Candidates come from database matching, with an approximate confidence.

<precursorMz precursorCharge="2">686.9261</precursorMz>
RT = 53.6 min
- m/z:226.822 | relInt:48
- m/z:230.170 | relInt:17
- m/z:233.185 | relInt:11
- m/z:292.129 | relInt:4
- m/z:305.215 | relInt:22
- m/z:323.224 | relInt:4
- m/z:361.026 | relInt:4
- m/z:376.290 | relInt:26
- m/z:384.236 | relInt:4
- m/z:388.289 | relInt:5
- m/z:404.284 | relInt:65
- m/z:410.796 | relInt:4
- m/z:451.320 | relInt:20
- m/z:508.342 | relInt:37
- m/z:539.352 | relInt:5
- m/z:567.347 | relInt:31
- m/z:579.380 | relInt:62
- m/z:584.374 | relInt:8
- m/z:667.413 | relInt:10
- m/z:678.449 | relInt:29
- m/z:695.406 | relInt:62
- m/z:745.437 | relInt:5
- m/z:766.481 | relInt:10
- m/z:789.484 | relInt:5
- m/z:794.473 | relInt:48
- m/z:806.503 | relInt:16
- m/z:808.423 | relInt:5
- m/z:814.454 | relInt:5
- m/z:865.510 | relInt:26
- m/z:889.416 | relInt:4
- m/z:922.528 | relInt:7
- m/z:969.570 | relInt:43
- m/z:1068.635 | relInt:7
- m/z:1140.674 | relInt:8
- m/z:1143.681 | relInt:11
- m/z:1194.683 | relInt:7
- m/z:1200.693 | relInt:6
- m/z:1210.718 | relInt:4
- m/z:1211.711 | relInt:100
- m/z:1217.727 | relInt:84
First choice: (+304.21)-VYQVAGK(+304.21) [very strong, 99%]
Modifications: a TMTpro tag on the N-terminus and a TMTpro tag on K7 | Calculated mass: 1371.8371 Da | Explained intensity: 60% | Protein's organism: Bdellovibrio bacteriovorus
Peak labels:
- 404.28: b1
- 579.38: y3
- 695.41: b3
- 794.47: b4
- 969.57: y6
- 508.34: y2
- 567.35: b2
- 678.45: y4
- 865.51: b5
- 376.29: a1
- 305.22: tag ion
- 451.32: y1
- 806.50: y5
- 667.41: a3
- 766.48: a4
- 922.53: b6
- 789.48: y5-17
- 539.35: a2
- 292.13: int YQ

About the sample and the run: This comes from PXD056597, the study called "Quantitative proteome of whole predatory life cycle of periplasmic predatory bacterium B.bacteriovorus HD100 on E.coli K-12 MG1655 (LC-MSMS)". Origin (species): Bdellovibrio bacteriovorus HD100. Sample details: strain: HD100 and K-12 MG1655; material: cell pellet; genotype: wild type; medium: Ca/HEPES buffer. The peptides come from proteins digested with trypsin. The instrument was Orbitrap Fusion Lumos.